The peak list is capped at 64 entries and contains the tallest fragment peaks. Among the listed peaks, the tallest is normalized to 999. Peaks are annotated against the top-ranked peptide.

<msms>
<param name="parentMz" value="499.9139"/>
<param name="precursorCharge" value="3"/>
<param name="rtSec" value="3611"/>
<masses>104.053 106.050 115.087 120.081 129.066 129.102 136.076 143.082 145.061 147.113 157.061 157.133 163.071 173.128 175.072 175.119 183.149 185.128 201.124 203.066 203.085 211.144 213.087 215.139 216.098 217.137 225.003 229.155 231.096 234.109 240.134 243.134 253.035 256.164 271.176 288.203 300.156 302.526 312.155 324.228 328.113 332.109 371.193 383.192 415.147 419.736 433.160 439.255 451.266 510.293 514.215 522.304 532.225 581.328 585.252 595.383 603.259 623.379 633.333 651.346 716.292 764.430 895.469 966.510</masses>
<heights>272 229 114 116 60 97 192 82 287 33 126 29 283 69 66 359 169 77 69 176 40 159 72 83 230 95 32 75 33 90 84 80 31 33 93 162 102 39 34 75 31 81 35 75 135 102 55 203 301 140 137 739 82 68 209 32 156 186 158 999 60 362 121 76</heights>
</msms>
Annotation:
  104.053 immonium M
  136.076 immonium Y
  173.128 TV-CO internal
  175.072 a2
  175.119 y1
  201.124 TV internal
  203.066 b2
  203.085 AM internal
  213.087 ET-H2O internal
  215.139 IE-CO internal
  231.096 ET internal
  243.134 IE internal
  271.176 y2-NH3
  288.203 y2
  332.109 b3
  415.147 b4-H2O
  433.160 b4
  451.266 y3
  514.215 b5-H2O
  522.304 y4
  532.225 b5
  585.252 b6-H2O
  603.259 b6
  633.333 y5-H2O
  651.346 y5
  716.292 b7-H2O
  764.430 y6
  895.469 y7
  966.510 y8
Assignment: SDETVAMIEAYLR (high)
Elemental formula: C64H104N16O23S
Calculated monoisotopic mass: 1496.7181 Da
Precursor error: +1.2 ppm
Intensity explained: 60%
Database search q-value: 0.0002
Neutral mass: 1496.720 Da
Order taken from the database: S1-D2

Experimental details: Protease used: trypsin. Data acquired on Q Exactive HF.